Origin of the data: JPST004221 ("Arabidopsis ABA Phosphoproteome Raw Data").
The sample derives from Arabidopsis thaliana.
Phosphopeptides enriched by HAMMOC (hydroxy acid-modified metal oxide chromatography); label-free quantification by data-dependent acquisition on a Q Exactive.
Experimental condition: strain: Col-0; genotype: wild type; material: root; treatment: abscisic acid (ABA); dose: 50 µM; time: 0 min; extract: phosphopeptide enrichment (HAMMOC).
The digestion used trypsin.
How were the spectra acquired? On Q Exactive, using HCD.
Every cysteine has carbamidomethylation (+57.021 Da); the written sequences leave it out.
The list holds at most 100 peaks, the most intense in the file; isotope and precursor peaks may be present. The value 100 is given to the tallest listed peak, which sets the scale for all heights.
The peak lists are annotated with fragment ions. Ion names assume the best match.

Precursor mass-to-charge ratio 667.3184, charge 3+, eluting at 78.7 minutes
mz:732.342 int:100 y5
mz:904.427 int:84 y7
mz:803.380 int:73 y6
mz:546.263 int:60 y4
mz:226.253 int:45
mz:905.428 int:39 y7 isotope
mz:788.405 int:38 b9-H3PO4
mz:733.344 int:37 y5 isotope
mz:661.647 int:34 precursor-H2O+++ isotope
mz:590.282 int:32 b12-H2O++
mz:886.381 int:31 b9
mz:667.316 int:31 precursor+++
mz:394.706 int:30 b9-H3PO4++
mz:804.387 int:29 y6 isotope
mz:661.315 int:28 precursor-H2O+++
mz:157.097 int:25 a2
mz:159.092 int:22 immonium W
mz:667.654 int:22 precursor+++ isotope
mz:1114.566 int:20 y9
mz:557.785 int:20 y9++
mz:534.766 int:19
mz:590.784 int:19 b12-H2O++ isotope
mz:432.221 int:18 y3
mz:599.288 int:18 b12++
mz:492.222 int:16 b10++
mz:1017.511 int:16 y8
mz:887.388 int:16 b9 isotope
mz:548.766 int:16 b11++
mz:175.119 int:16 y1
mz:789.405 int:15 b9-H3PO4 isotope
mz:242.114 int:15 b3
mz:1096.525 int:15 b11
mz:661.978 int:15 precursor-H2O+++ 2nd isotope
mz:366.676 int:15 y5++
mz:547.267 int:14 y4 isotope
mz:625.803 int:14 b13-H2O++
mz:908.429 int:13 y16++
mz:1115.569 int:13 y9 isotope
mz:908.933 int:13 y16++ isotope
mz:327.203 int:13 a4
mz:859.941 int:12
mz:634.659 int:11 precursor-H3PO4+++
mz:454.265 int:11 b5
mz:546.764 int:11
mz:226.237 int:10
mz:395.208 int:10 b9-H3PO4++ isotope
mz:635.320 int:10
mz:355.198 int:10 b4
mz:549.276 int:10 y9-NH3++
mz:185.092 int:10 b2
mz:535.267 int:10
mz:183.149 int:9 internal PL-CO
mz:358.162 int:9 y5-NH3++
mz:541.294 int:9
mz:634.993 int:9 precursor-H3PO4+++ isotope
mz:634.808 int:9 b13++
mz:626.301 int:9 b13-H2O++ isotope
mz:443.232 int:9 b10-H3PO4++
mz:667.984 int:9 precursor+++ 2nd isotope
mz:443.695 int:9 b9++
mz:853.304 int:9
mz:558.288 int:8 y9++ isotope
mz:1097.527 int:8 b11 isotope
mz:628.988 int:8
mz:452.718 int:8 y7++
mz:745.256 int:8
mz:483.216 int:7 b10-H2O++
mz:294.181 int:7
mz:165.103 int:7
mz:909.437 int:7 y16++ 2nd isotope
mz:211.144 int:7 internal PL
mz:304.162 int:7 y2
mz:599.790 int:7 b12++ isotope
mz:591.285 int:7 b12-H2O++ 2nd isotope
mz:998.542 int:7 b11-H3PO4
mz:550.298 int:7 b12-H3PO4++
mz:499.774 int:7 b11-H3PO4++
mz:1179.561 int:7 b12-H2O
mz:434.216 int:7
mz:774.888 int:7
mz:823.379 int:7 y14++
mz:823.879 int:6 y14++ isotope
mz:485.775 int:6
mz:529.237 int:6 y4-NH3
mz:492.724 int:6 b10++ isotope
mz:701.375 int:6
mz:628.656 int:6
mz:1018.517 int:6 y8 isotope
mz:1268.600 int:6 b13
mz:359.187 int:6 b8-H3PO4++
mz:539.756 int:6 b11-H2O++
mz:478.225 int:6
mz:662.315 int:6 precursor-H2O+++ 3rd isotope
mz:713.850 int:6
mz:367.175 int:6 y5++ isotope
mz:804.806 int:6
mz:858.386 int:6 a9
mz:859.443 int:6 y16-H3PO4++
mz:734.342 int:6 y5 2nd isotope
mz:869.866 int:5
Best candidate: SPGLVGHS[Phospho]APLTAWNQER, 99%
Modified residues: phosphorylation on S8 | Monoisotopic mass: 1998.9313 Da | Error: +1.0 ppm | Intensity explained: 86% | Precursor neutral mass: 1998.933 Da | Residues whose order the peaks leave open: S1-P2, G6-A9